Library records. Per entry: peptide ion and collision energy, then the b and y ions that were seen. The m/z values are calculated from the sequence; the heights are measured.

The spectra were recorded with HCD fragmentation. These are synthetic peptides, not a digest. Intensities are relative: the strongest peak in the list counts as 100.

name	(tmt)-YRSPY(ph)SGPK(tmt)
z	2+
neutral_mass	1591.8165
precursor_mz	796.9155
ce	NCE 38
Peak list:
376.276 [28] <y1>
393.234 [29] <b1>
473.328 [68] <y2>
479.236 [4] <y6 2+>
530.350 [42] <y3>
549.335 [97] <b2>
600.802 [24] <y8 2+>
609.281 [3] <b8 2+>
617.382 [31] <y4>
636.367 [81] <b3>
733.419 [16] <b4>
860.412 [5] <y5>
957.464 [100] <y6>
976.449 [3] <b5>
1044.496 [39] <y7>
1063.481 [4] <b6>
1120.503 [10] <b7>
1200.598 [3] <y8>
1217.555 [5] <b8>

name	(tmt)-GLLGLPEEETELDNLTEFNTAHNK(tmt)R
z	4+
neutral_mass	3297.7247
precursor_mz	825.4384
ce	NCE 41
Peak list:
175.119 [7] <y1>
287.192 [7] <b1>
392.243 [2] <y4 2+>
400.276 [19] <b2>
427.762 [3] <y5 2+>
478.285 [3] <y6 2+>
513.360 [22] <b3>
532.377 [3] <y2>
535.307 [5] <y7 2+>
570.381 [92] <b4>
608.841 [14] <y8 2+>
646.420 [5] <y3>
673.362 [9] <y9 2+>
683.465 [100] <b5>
723.886 [25] <y10 2+>
780.428 [9] <y11 2+>
783.479 [6] <y4>
837.450 [15] <y12 2+>
854.516 [5] <y5>
894.963 [13] <y13 2+>
909.561 [13] <b7>
951.505 [7] <y14 2+>
955.563 [4] <y6>
1016.026 [2] <y15 2+>
1038.603 [6] <b8>
1066.550 [2] <y16 2+>
1069.606 [5] <y7>
1167.646 [3] <b9>
1216.675 [5] <y8>
1345.717 [3] <y9>
1397.736 [1] <b11>
1446.765 [4] <y10>

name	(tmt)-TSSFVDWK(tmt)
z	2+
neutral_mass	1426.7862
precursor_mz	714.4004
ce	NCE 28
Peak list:
331.218 [16] <b1>
376.276 [14] <y1>
418.250 [7] <b2>
505.282 [7] <b3>
562.355 [100] <y2>
652.350 [9] <b4>
677.382 [11] <y3>
751.419 [8] <b5>
776.450 [5] <y4>
866.446 [53] <b6>
923.519 [3] <y5>
1010.551 [3] <y6>
1052.525 [3] <b7>
1097.583 [7] <y7>

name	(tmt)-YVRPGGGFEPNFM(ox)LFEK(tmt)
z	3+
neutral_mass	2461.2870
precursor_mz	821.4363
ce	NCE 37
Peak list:
324.705 [6] <b3 2+>
326.697 [2] <y3 2+>
376.276 [67] <y1>
393.234 [15] <b1>
458.764 [4] <b7 2+>
492.302 [9] <b2>
505.318 [70] <y2>
532.298 [9] <b8 2+>
596.819 [81] <b9 2+>
635.839 [4] <y8 2+>
645.346 [20] <b10 2+>
648.403 [11] <b3>
652.387 [100] <y3>
702.367 [85] <b11 2+>
765.471 [61] <y4>
775.901 [52] <b12 2+>
849.419 [11] <b13 2+>
859.499 [2] <b6>
905.961 [4] <b14 2+>
912.506 [7] <y5>
916.520 [2] <b7>
1059.575 [2] <y6>
1063.589 [6] <b8>
1192.631 [35] <b9>
1270.670 [2] <y8>
1403.727 [11] <b11>
1550.795 [2] <b12>

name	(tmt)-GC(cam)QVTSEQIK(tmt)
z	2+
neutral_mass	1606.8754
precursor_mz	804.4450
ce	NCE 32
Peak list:
287.192 [18] <b1>
376.276 [100] <y1>
447.222 [24] <b2>
489.360 [33] <y2>
575.281 [44] <b3>
617.418 [41] <y3>
674.349 [52] <b4>
746.461 [16] <y4>
775.397 [31] <b5>
833.493 [33] <y5>
862.429 [16] <b6>
934.541 [62] <y6>
991.472 [39] <b7>
1033.609 [20] <y7>
1119.530 [44] <b8>
1161.668 [10] <y8>
1232.614 [33] <b9>
1321.698 [8] <y9>

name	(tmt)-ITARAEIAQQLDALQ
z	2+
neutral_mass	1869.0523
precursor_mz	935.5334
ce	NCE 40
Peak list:
147.076 [64] <y1>
260.160 [24] <y2>
343.254 [21] <b1>
444.302 [10] <b2>
492.806 [9] <b7 2+>
515.339 [8] <b3>
528.324 [14] <b8 2+>
592.353 [43] <b9 2+>
656.383 [54] <b10 2+>
671.440 [6] <b4>
712.925 [12] <b11 2+>
742.477 [2] <b5>
770.438 [100] <b12 2+>
805.957 [8] <b13 2+>
862.499 [1] <b14 2+>
871.520 [16] <b6>
984.604 [6] <b7>
999.547 [1] <y9>
1055.641 [11] <b8>
1183.700 [14] <b9>
1311.758 [9] <b10>
1424.842 [1] <b11>
1539.869 [12] <b12>

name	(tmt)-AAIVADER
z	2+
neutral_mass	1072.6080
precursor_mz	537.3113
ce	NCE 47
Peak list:
175.119 [100] <y1>
301.207 [39] <b1>
304.162 [88] <y2>
372.244 [68] <b2>
419.188 [5] <y3>
485.328 [66] <b3>
490.226 [6] <y4>
584.397 [25] <b4>
589.294 [5] <y5>
655.434 [5] <b5>
702.378 [3] <y6>
770.461 [16] <b6>
773.415 [4] <y7>

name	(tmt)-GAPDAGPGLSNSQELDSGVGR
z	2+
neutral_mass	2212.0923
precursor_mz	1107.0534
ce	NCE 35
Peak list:
175.119 [10] <y1>
232.140 [6] <y2>
287.192 [27] <b1>
358.229 [53] <b2>
388.230 [7] <y4>
455.282 [4] <b3>
475.262 [100] <y5>
570.308 [86] <b4>
590.289 [10] <y6>
641.346 [22] <b5>
698.367 [24] <b6>
703.373 [13] <y7>
758.374 [2] <y15 2+>
795.420 [2] <b7>
822.403 [1] <y17 2+>
832.416 [6] <y8>
852.441 [11] <b8>
928.443 [4] <y19 2+>
960.474 [4] <y9>
965.525 [12] <b9>
1047.506 [10] <y10>
1052.557 [5] <b10>
1161.549 [7] <y11>
1166.600 [6] <b11>
1248.582 [17] <y12>
1253.632 [4] <b12>
1361.666 [5] <y13>
1418.687 [6] <y14>
1510.734 [6] <b14>
1515.740 [19] <y15>
1572.761 [18] <y16>
1623.818 [2] <b15>
1643.798 [52] <y17>
1738.844 [12] <b16>
1758.825 [4] <y18>
1825.877 [1] <b17>
1855.878 [22] <y19>
1926.915 [2] <y20>

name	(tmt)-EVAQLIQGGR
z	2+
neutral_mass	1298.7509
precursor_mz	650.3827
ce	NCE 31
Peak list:
175.119 [28] <y1>
232.140 [3] <y2>
289.162 [14] <y3>
359.213 [76] <b1>
386.227 [2] <y7 2+>
417.220 [18] <y4>
458.281 [43] <b2>
529.318 [34] <b3>
530.305 [20] <y5>
643.389 [26] <y6>
657.377 [91] <b4>
770.461 [100] <b5>
771.447 [38] <y7>
842.484 [65] <y8>
883.545 [60] <b6>
941.553 [71] <y9>
1011.604 [21] <b7>
1125.646 [15] <b9>

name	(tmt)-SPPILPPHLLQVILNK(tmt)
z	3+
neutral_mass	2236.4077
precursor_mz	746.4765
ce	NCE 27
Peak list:
317.202 [8] <b1>
376.276 [47] <y1>
490.319 [44] <y2>
534.824 [30] <b8 2+>
591.366 [53] <b9 2+>
603.403 [43] <y3>
647.908 [53] <b10 2+>
711.937 [65] <b11 2+>
716.487 [64] <y4>
737.476 [43] <b5>
750.977 [42] <y11 2+>
761.471 [100] <b12 2+>
815.555 [25] <y5>
818.013 [53] <b13 2+>
874.555 [39] <b14 2+>
943.614 [24] <y6>
961.114 [24] <y15 2+>
1056.698 [25] <y7>
1169.782 [10] <y8>

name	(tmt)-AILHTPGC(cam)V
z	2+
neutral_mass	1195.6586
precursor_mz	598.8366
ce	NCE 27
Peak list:
278.117 [11] <y2>
301.207 [2] <b1>
332.721 [3] <b4 2+>
335.138 [4] <y3>
383.245 [9] <b5 2+>
414.291 [5] <b2>
431.771 [2] <b6 2+>
432.191 [100] <y4>
460.282 [8] <b7 2+>
527.375 [10] <b3>
533.239 [17] <y5>
540.297 [26] <b8 2+>
664.434 [17] <b4>
765.482 [38] <b5>

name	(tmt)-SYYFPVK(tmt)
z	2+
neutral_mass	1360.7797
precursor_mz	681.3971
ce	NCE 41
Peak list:
317.202 [47] <b1>
376.276 [61] <y1>
475.344 [11] <y2>
480.266 [58] <b2>
572.397 [100] <y3>
643.329 [69] <b3>
719.465 [26] <y4>
790.397 [36] <b4>
882.529 [6] <y5>
887.450 [3] <b5>
986.518 [3] <b6>
1045.592 [3] <y6>

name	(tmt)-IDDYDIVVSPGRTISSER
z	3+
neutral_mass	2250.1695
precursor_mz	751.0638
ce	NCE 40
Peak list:
175.119 [61] <y1>
304.162 [3] <y2>
343.254 [14] <b1>
391.194 [3] <y3>
458.281 [14] <b2>
478.226 [4] <y4>
501.770 [4] <y9 2+>
545.286 [5] <y10 2+>
573.308 [36] <b3>
591.310 [5] <y5>
594.820 [3] <y11 2+>
644.354 [3] <y12 2+>
692.357 [11] <y6>
700.896 [26] <y13 2+>
736.371 [9] <b4>
758.410 [3] <y14 2+>
839.942 [10] <y15 2+>
851.398 [100] <b5>
897.455 [6] <y16 2+>
954.969 [3] <y17 2+>
964.482 [33] <b6>
1002.533 [4] <y9>
1039.036 [6] <b17 2+>
1063.551 [14] <b7>
1089.565 [4] <y10>
1162.619 [3] <b8>
1287.702 [4] <y12>
1346.704 [3] <b10>
1400.786 [3] <y13>